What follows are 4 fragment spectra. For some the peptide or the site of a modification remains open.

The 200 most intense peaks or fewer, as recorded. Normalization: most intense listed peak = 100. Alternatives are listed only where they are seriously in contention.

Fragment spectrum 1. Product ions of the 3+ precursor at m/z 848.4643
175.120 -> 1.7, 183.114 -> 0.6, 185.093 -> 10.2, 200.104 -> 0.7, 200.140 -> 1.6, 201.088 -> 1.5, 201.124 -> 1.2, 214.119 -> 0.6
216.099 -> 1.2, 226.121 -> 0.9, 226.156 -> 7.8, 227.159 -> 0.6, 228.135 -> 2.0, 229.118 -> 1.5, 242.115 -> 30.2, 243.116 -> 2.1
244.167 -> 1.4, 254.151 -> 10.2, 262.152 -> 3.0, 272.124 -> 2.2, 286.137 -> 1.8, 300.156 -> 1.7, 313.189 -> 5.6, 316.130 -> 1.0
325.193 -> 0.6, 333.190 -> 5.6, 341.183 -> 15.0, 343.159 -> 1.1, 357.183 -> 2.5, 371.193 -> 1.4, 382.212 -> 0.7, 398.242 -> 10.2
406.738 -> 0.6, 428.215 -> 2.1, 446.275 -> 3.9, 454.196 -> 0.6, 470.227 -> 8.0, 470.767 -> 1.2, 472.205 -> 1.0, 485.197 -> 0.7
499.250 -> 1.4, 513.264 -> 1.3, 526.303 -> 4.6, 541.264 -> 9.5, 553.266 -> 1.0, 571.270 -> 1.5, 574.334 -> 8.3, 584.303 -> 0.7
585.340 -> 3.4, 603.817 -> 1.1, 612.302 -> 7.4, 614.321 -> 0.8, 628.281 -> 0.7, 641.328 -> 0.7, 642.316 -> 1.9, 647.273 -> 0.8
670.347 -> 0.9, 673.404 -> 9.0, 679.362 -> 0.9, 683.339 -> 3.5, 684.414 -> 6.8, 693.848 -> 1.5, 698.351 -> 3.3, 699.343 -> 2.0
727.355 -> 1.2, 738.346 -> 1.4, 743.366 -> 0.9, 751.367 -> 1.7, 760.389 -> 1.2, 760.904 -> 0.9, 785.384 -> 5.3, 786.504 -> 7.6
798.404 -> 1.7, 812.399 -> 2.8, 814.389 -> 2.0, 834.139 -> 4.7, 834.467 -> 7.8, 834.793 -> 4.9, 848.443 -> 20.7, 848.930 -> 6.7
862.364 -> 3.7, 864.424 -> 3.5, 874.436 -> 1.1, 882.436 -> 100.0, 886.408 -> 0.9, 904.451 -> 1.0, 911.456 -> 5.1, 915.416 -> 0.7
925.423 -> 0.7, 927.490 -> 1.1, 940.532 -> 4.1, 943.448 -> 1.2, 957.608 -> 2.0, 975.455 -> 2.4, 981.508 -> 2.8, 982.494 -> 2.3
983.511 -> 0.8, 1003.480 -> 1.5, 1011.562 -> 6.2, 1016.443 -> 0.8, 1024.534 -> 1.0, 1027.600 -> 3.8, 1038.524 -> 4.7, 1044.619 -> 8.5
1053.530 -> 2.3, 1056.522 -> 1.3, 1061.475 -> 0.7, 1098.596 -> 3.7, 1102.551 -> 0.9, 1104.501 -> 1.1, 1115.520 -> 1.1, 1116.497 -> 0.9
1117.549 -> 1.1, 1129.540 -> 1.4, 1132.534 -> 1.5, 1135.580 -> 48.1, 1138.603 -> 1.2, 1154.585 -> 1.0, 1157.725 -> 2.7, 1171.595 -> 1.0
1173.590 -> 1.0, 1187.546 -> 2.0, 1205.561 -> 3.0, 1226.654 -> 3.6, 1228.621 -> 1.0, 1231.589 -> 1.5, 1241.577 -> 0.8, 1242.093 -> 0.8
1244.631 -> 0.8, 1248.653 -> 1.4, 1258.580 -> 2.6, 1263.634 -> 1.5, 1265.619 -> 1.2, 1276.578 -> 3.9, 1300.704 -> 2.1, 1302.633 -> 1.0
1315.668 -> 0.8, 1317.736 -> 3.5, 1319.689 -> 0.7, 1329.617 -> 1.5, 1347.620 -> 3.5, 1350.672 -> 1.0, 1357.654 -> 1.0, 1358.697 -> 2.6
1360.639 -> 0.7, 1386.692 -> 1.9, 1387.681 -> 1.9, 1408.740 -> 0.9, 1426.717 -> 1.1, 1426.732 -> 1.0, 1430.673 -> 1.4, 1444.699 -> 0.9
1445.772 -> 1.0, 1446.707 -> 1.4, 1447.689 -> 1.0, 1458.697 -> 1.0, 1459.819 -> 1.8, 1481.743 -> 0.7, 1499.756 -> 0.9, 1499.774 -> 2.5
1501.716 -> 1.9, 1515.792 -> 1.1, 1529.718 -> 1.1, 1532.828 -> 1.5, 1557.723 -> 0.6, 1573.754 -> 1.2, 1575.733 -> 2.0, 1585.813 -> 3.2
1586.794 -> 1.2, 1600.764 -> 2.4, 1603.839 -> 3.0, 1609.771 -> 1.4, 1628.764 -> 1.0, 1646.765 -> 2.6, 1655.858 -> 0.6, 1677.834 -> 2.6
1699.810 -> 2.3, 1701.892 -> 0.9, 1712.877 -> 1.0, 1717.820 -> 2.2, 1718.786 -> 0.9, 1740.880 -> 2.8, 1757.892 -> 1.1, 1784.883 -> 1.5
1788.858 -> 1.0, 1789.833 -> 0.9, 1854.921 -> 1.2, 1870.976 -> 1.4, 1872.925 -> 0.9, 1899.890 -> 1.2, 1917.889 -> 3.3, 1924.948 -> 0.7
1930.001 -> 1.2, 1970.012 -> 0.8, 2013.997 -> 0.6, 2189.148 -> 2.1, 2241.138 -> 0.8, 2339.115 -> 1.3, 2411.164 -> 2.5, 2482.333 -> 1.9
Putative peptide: SRDLLVQQASQC[+57.0215]LSK[+43.0058]LVQIASR
Probability correct: 90%
Mods: carbamidomethylation on C12 and carbamylation on K15
Precursor mass error: +2.4 ppm
Matched intensity: 15%
Precursor neutral mass: 2542.371 Da
Peak assignments: 175.120 (y1); 262.152 (y2); 333.190 (y3); 406.738 (b7²⁺); 446.275 (y4); 470.767 (b8²⁺); 574.334 (y5); 585.340 (b5); 673.404 (y6); 684.414 (b6); 693.848 (b12²⁺); 927.490 (b16-NH3²⁺); 940.532 (b8); 1011.562 (b9); 1027.600 (y9-NH3); 1044.619 (y9); 1098.596 (b10); 1226.654 (b11); 1300.704 (y11-NH3); 1317.736 (y11); 1358.697 (a12); 1386.692 (b12); 1499.774 (b13); 1515.792 (y13-NH3); 1532.828 (y13); 1586.794 (b14); 1740.880 (b15-NH3); 1757.892 (b15); 1870.976 (b16)

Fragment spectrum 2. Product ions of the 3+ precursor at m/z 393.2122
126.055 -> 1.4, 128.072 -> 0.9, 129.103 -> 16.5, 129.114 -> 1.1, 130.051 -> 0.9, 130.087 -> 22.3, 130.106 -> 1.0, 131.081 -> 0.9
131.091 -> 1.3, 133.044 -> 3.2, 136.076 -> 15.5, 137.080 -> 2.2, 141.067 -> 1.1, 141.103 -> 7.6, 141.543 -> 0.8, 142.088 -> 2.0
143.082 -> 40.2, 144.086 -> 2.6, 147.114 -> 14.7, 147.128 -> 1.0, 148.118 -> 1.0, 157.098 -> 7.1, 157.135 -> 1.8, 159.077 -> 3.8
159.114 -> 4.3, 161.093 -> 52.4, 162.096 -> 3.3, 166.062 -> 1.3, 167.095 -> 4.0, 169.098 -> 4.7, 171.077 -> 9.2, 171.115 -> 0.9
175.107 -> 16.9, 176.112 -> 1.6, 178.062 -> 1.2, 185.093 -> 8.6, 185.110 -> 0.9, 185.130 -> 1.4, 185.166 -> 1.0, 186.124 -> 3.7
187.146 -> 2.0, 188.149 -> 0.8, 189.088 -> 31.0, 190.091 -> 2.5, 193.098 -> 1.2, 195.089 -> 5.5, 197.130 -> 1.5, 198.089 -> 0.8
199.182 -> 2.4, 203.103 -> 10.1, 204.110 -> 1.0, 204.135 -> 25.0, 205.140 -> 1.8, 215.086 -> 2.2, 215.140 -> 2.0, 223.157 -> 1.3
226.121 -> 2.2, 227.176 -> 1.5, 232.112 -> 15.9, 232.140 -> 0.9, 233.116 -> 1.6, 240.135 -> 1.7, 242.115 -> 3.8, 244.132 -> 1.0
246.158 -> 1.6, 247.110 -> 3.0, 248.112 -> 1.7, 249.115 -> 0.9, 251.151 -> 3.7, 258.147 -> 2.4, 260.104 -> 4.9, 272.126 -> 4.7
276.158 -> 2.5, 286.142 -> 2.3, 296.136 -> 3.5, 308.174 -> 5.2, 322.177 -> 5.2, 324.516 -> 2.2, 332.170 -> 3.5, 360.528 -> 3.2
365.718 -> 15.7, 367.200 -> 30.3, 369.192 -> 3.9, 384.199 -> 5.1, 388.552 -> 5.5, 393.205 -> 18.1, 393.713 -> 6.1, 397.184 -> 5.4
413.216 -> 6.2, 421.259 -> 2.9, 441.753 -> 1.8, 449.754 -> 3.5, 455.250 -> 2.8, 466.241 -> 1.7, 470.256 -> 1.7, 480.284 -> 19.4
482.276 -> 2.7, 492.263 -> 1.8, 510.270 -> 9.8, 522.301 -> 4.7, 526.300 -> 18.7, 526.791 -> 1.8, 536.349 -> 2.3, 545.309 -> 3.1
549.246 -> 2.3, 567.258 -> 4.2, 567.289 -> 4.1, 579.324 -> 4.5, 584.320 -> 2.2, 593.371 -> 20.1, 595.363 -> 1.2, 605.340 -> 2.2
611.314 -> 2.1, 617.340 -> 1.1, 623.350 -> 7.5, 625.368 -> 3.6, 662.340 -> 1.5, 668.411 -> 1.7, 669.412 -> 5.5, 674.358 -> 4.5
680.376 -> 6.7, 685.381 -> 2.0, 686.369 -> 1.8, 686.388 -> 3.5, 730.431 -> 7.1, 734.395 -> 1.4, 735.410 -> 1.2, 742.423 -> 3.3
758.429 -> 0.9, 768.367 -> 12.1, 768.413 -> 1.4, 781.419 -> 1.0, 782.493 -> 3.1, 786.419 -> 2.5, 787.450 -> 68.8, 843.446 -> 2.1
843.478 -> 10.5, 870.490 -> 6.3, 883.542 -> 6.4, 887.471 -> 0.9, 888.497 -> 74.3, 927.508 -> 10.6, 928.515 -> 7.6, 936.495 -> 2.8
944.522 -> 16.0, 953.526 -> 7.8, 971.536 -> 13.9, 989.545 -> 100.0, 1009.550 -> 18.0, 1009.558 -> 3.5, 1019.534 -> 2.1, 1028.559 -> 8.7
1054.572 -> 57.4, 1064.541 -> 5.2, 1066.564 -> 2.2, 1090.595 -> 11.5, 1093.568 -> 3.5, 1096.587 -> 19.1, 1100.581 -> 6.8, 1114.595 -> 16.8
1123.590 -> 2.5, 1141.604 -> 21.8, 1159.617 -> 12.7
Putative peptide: not identified
Precursor neutral mass: 1176.615 Da

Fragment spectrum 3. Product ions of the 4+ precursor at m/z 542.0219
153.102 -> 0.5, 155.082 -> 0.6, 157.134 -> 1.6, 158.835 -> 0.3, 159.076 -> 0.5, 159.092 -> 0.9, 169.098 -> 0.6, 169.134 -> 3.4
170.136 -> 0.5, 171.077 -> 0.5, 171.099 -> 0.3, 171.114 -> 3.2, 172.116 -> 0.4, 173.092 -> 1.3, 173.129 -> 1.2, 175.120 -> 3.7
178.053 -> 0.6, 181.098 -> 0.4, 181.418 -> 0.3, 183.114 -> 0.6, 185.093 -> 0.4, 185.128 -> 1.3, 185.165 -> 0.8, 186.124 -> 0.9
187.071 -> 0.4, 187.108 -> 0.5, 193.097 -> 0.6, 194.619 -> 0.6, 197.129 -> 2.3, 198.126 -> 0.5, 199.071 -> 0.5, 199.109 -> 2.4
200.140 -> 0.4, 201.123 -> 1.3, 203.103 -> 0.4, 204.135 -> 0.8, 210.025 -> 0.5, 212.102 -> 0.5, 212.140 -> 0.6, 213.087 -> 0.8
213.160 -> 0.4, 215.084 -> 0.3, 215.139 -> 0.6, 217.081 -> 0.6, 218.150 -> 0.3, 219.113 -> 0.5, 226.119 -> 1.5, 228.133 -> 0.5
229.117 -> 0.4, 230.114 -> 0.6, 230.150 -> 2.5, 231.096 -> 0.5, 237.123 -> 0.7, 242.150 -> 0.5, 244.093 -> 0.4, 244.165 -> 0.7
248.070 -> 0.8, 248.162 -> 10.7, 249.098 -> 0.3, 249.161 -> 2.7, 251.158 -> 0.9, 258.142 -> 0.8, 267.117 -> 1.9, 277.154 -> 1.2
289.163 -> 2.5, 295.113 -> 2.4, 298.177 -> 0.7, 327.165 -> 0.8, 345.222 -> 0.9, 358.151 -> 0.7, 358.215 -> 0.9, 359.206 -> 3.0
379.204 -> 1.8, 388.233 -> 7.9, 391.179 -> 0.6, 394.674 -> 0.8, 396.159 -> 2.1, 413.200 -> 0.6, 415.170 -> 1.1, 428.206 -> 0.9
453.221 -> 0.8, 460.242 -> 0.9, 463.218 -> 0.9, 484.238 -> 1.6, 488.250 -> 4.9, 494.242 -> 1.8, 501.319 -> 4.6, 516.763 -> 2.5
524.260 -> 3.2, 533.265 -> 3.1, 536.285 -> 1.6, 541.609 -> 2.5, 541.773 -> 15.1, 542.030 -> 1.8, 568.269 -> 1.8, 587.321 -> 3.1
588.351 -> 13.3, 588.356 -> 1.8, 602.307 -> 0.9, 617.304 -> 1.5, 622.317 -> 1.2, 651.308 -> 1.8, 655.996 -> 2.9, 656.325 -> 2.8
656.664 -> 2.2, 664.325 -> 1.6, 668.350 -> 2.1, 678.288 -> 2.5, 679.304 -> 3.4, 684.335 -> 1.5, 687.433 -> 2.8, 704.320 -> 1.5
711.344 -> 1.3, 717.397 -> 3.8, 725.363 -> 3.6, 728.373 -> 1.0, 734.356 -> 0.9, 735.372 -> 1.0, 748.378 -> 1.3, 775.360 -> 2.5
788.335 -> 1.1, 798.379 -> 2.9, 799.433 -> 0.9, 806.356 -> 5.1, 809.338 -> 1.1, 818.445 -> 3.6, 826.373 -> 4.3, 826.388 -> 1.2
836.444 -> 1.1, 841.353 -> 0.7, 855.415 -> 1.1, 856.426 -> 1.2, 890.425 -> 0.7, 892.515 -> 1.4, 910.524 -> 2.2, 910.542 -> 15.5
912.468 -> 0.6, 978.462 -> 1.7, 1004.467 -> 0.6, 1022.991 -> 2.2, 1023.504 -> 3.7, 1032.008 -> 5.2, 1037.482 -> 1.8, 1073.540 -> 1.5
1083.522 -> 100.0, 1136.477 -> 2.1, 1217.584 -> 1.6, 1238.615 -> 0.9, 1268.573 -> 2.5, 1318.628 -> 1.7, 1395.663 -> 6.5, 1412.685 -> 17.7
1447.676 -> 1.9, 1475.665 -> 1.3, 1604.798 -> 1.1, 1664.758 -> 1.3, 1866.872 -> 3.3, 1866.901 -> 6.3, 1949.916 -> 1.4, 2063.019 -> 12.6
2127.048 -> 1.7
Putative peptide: TPVSEK[+57.0215]VTKC[+57.0215]C[+57.0215]TESLVNR
Probability correct: 20%
Alternatives: [+57.0215]-TPVSEKVTKC[+57.0215]C[+57.0215]TESLVNR, probability 10%
The peaks do not settle the modification site.
Precursor neutral mass: 2164.058 Da
Peak assignments (first sequence): 171.114 (a2); 172.116 (a2 isotope); 175.120 (y1); 181.098 (b2-H2O); 194.619 (y3²⁺); 199.109 (b2); 251.158 (y4²⁺); 289.163 (y2); 298.177 (b3); 359.206 (y6²⁺); 388.233 (y3); 501.319 (y4); 516.763 (y17⁴⁺); 542.030 (p⁴⁺); 588.351 (y5); 664.325 (b17³⁺); 684.335 (y11²⁺); 717.397 (y6); 725.363 (y12-NH3²⁺); 818.445 (y7); 978.462 (y8); 1023.504 (y17-H2O²⁺); 1664.758 (b14)

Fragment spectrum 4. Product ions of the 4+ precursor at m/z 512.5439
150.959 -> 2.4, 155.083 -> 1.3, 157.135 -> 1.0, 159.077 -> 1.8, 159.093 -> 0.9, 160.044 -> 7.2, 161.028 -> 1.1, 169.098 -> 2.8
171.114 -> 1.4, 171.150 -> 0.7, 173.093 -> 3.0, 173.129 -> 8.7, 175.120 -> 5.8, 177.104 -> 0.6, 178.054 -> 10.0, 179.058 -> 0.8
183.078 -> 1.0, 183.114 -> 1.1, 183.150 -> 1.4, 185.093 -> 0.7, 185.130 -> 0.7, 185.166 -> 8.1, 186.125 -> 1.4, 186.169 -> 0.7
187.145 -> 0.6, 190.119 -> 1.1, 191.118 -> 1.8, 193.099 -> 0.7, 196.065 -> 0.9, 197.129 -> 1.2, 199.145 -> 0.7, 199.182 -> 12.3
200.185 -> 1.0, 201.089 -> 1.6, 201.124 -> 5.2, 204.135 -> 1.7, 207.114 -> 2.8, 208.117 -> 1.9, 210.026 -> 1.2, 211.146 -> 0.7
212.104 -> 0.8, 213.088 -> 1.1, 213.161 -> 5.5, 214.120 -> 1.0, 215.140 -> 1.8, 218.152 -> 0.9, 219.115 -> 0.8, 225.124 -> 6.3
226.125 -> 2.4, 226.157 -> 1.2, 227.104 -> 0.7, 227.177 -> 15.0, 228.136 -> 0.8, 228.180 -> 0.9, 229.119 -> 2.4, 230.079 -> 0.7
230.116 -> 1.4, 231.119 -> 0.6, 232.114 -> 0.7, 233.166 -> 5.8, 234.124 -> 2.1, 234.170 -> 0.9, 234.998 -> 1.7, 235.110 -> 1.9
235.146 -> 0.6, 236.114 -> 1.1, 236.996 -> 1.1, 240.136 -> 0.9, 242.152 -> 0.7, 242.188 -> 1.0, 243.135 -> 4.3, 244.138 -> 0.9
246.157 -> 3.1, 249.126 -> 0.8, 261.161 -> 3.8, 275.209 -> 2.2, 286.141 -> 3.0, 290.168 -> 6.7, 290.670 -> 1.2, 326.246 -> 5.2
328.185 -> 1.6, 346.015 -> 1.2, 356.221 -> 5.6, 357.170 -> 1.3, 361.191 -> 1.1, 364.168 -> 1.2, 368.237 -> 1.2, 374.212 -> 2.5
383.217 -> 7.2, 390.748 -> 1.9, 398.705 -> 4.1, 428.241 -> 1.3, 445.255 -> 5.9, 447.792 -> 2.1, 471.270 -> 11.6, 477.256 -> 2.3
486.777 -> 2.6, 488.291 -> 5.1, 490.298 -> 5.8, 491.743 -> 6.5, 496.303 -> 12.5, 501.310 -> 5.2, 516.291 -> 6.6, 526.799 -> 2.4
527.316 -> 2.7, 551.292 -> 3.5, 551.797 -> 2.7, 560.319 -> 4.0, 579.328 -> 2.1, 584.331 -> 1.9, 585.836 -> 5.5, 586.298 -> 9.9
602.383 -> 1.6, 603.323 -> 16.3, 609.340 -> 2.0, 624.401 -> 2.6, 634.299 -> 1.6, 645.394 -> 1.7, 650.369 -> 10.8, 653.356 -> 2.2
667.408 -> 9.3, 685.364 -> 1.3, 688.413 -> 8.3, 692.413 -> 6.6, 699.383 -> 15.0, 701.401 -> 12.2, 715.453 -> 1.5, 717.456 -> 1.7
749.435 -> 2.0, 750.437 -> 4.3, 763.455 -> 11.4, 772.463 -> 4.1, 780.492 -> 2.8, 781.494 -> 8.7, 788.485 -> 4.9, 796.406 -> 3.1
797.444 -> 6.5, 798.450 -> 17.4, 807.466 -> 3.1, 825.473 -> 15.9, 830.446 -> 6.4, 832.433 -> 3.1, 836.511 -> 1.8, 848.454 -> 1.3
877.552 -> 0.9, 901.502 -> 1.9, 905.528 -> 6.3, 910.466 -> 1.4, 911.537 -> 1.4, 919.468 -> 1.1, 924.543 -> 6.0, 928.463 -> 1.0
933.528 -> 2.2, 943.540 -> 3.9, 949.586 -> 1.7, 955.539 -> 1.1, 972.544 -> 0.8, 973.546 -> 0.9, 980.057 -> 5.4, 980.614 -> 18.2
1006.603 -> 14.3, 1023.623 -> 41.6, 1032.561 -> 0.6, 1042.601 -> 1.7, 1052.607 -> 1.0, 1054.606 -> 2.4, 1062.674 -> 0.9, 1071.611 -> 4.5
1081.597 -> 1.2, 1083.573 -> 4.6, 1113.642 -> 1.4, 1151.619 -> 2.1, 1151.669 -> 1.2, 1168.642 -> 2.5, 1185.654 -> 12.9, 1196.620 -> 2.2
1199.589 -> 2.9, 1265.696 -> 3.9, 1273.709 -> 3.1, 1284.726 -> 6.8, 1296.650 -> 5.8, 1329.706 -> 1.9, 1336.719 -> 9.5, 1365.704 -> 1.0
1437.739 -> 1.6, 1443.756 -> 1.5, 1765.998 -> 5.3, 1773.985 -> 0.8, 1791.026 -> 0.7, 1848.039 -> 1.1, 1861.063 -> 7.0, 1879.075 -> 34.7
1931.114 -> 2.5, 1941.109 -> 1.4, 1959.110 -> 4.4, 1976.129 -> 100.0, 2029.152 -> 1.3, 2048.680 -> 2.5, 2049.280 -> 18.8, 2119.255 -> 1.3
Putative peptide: APIRPDIVNFVHTNLRK[+57.0215]
Probability correct: 40%
Alternatives: APIRPDIVNFVH[+57.0215]TNLRK, probability 10%
The peaks do not settle the modification site.
Precursor neutral mass: 2046.146 Da
Peak assignments (first sequence): 169.098 (b2); 186.125 (y1-H2O); 204.135 (y1); 361.191 (int VNF); 579.328 (int PIRPD); 584.331 (y9-H2O²⁺); 650.369 (b6); 688.413 (y5); 692.413 (int PIRPDI); 763.455 (b7); 807.466 (y6-H2O); 825.473 (y6); 924.543 (y7); 980.057 (y16-NH3²⁺); 1071.611 (y8); 1185.654 (y9); 1284.726 (y10); 1765.998 (y14); 1861.063 (y15-H2O); 1879.075 (y15); 1959.110 (y16-NH3); 1976.129 (y16)

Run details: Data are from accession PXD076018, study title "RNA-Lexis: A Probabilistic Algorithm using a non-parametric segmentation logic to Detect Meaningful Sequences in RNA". Biological source: Homo sapiens. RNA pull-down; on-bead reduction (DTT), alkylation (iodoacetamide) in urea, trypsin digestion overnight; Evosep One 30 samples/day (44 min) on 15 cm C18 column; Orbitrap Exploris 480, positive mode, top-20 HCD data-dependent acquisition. The sample was digested using trypsin. Instrument | Orbitrap Exploris 480. Where isotope peaks gave a fragment's charge, it was converted to its singly charged m/z.